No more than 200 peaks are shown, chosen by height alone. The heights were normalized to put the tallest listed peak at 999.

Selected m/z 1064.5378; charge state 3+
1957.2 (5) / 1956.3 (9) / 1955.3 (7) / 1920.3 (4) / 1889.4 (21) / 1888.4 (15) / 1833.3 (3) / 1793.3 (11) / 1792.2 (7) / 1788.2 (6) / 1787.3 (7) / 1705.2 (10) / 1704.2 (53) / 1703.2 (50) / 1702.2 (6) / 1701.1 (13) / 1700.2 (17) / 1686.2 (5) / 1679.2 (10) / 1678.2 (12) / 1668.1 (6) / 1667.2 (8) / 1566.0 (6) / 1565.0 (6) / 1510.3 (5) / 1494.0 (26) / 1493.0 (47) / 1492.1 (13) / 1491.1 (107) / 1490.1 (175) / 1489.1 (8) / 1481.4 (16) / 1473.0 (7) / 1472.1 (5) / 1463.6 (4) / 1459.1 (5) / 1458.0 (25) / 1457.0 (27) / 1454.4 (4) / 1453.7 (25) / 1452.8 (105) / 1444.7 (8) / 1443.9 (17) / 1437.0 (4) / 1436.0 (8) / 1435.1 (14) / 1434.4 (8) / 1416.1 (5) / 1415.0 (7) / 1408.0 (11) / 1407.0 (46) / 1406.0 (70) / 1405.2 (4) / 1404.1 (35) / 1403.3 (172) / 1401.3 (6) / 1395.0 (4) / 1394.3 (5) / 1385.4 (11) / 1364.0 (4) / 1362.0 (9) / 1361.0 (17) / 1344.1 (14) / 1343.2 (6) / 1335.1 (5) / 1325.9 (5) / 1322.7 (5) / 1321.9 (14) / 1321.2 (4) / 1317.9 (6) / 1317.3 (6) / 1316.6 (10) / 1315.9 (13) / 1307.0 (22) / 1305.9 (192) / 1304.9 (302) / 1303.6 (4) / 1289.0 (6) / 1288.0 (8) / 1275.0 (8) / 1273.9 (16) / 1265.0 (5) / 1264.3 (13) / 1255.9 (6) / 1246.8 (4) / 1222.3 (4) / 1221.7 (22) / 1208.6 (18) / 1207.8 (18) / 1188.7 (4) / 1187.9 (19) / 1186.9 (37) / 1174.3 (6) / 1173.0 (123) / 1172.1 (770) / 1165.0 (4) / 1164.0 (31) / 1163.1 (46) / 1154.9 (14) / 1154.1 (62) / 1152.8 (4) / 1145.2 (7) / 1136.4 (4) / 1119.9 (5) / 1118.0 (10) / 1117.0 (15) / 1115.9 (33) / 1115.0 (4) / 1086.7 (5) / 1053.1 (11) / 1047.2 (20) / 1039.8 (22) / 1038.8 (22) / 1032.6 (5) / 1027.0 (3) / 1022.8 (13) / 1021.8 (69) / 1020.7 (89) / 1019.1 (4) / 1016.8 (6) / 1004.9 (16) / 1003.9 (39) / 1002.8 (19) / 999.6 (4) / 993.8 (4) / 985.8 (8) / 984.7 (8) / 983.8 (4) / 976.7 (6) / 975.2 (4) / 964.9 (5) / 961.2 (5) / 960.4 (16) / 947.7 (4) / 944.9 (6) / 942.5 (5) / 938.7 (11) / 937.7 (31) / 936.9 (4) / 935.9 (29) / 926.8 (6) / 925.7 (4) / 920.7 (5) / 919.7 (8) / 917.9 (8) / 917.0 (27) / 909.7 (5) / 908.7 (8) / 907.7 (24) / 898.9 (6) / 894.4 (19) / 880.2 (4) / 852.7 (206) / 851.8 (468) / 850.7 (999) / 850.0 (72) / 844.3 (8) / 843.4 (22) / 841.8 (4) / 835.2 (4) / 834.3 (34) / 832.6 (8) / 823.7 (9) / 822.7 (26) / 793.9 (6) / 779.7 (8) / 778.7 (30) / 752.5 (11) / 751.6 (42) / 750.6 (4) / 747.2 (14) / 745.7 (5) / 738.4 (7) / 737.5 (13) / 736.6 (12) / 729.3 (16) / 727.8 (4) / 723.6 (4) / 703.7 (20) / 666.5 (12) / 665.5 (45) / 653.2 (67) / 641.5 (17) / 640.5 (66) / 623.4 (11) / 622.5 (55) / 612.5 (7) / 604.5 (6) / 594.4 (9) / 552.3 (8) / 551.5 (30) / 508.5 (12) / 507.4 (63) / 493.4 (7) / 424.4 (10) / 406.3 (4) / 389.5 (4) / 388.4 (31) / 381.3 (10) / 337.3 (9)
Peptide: (tmtpro)-SDPFVPPAASSEPLSTPWNELNYVGGR (prob. 0.99)
Mods: a TMTpro tag on the N-terminus; Formula: C138[13C]7H216N34[15N]2O45; Calculated monoisotopic mass: 3190.5896 Da; Precursor mass error: +0.6 ppm; Share of listed intensity explained: 41%; Cleavages seen: 13 of 26; From protein: A-kinase anchor protein 8 (AKAP8, O43823); Protein positions: 207-233; Neutral mass: 3190.592 Da; Residues whose order the peaks leave open: S1-D2, P3-F4, V5-A8, S10-E12, P13-L14, P17-N19, V24-R27
Peak assignments:
mz,ion
388.4,y4
551.5,y5 +Y
665.5,y6 +N
778.7,y7 +L
907.7,y8 +E
1304.9,y11 +PWN
653.2,y11++
1406.0,y12 +T
1493.0,y13 +S
1703.2,y15 +PL
507.4,b2 +(tmtpro)-SD
751.6,b4 +PF
1115.9,b8
1186.9,b9 +A
1490.1,b12 +SSE
935.9,b16-H2O++
822.7,a5
850.7,b5 or b14++
389.5,y4 iso1
508.5,b2 iso1
552.3,y5 iso1
666.5,y6 iso1
752.5,b4 iso1
779.7,y7 iso1
908.7,y8 iso1
1117.0,b8 iso1
1187.9,b9 iso1
1305.9,y11 iso1
1407.0,y12 iso1
1491.1,b12 iso1
1494.0,y13 iso1
1704.2,y15 iso1

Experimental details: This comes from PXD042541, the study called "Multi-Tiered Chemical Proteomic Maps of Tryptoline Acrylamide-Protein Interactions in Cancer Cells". organism=Homo sapiens. Sample conditions: strain: Ramos; material: cells. Protease for the digest: trypsin. Fragmented by CID. The fragment scans are low resolution (about ±0.5 m/z).